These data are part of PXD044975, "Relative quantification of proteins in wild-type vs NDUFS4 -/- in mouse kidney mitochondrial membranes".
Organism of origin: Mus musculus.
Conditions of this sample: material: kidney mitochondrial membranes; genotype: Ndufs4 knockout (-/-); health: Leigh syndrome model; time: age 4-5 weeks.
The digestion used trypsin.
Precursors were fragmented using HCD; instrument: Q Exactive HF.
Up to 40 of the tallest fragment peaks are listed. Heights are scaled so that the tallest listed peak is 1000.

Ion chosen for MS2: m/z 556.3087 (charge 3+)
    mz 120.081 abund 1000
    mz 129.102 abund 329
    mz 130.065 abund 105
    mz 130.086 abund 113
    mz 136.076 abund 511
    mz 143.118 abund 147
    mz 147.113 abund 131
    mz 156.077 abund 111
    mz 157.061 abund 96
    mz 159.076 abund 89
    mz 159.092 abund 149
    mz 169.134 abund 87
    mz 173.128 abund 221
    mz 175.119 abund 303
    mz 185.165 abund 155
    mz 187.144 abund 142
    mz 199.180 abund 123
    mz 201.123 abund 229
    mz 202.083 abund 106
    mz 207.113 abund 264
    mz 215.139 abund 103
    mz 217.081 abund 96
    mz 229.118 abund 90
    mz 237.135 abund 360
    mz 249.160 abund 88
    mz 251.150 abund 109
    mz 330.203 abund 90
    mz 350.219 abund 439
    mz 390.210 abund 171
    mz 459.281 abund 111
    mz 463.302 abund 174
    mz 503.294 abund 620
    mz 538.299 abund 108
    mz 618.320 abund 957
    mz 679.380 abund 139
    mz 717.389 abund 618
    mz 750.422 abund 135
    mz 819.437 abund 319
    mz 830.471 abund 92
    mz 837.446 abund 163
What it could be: {"VHLISEASLVDLNTR": 0.99}
PTMs: none
Monoisotopic mass: 1665.9050 Da
Precursor mass error: -0.4 ppm
Cleavages seen: 10 of 14
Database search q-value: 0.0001
Measured neutral mass: 1665.904 Da
Residues whose order the peaks leave open: V1-H2, S5-E6, A7-S8, N13-T14
Peak labels: 159.076 AS internal, 173.128 IS-28 internal, 175.119 y(1), 201.123 IS internal, 217.081 SE internal, 229.118 DL internal, 237.135 b(2), 251.150 HL internal, 350.219 b(3), 390.210 y(3), 463.302 b(4), 503.294 y(4), 618.320 y(5), 679.380 b(6), 717.389 y(6), 819.437 b(8)-18, 830.471 y(7), 837.446 b(8)